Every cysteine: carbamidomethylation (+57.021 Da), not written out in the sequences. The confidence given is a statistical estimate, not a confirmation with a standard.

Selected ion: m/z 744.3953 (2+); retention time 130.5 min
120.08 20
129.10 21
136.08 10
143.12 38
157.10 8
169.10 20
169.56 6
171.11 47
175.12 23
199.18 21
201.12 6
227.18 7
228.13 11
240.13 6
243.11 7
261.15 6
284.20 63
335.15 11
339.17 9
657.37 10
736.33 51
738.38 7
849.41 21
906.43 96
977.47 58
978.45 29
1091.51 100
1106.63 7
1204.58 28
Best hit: GILLNAGICQLCR
ID confidence: 0.99
Mods: only the fixed ones
Chemical formula: C62H110N20O18S2
Calculated mass: 1486.7748 Da
Backbone bonds with an ion: 9 of 12
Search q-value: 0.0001
Peak labels: 1091.51 (y9), 906.43 (y7), 284.20 (b3), 977.47 (y8), 736.33 (y5), 171.11 (b2), 143.12 (a2), 1204.58 (y10), 175.12 (y1), 849.41 (y6), 199.18 (internal-IL-CO), 228.13 (internal-LN), 335.15 (y2), 243.11 (internal-NAG), 227.18 (internal-IL)

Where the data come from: Protein cleavage by trypsin. The data come from Q Exactive.